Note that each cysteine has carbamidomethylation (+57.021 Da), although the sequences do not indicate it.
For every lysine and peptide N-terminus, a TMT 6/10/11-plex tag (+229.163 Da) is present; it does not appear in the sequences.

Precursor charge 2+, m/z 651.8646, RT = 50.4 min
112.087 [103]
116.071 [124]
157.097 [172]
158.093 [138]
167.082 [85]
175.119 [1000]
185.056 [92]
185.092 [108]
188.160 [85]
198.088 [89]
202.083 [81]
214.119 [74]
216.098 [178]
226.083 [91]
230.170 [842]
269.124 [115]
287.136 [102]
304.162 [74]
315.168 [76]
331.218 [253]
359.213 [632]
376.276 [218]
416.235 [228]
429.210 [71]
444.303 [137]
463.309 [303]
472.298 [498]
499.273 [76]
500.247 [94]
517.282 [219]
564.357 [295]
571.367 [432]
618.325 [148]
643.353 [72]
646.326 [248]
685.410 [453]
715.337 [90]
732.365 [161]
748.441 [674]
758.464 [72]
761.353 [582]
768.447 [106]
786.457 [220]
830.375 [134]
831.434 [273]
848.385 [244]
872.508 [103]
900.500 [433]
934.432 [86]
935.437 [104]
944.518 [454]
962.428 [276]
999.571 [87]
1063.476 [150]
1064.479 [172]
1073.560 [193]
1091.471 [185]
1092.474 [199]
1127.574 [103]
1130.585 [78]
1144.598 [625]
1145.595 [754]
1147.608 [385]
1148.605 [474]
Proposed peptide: EIVNTNVER (high, 99%)
Modifications: only the fixed ones | Theoretical neutral mass: 1301.7142 Da | Mass error: +0.3 ppm | Intensity explained: 46% | Backbone bonds with an ion: 8 of 8 | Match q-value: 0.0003 | Specificity: one end was not made by the enzyme
Peaks accounted for: 112.087 [imm(R-17)], 158.093 [y1-17], 175.119 [y1], 230.170 [whole tag], 287.136 [y2-17], 304.162 [y2], 315.168 [internal VNT], 331.218 [a1], 359.213 [b1], 429.210 [internal VNTN], 444.303 [a2], 472.298 [b2], 500.247 [y4-17], 571.367 [b3], 618.325 [y5], 643.353 [precursor-17(2+)], 685.410 [b4], 715.337 [y6-17], 732.365 [y6], 758.464 [a5], 768.447 [b5-18], 786.457 [b5], 831.434 [y7], 872.508 [a6], 900.500 [b6], 944.518 [y8], 999.571 [b7]

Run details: Derived from Drosophila melanogaster. The sample: extract: iPOND streptavidin pull-down of EdU-labelled nascent chromatin; multiplexed conditions: EdU pulse and thymidine chase replicates. Digest: trypsin. Method used for fragmentation: HCD.